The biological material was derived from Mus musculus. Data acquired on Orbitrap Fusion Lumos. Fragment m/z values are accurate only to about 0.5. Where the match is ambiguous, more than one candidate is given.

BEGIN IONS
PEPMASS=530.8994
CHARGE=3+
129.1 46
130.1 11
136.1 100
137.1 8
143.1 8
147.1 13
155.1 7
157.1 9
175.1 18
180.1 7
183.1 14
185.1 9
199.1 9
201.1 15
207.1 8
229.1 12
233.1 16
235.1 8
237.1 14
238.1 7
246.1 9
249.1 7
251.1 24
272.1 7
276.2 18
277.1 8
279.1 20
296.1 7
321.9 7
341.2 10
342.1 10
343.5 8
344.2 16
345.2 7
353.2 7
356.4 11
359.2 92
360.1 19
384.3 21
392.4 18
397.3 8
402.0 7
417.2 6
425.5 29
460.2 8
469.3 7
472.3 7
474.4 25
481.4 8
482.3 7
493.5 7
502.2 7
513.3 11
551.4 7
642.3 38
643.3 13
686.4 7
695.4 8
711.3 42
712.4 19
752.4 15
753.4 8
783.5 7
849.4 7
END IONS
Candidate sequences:
- YDLDFKS(ph)PADPSR	99%
Calculated mass: 1589.6763 Da
Precursor mass error: +0.0 ppm
Intensity explained: 46%
Fragment assignments:
| m/z | ion |
|---|---|
| 136.1 | imm Y |
| 157.1 | y1-H2O |
| 175.1 | y1 |
| 180.1 | y3²⁺ |
| 251.1 | a2 |
| 279.1 | b2 |
| 321.9 | y6²⁺ |
| 341.2 | y3-H2O |
| 356.4 | y7-H3PO4²⁺ or y9-H2O³⁺ |
| 359.2 | y3 |
| 360.1 | y3 iso1 |
| 460.2 | y8-H2O²⁺ |
| 469.3 | y8²⁺ |
| 551.4 | y10-H3PO4²⁺ |
| 642.3 | y6 |
| 643.3 | y6 iso1 |
| 711.3 | y7-H3PO4 |
| 712.4 | y7-H3PO4 iso1 |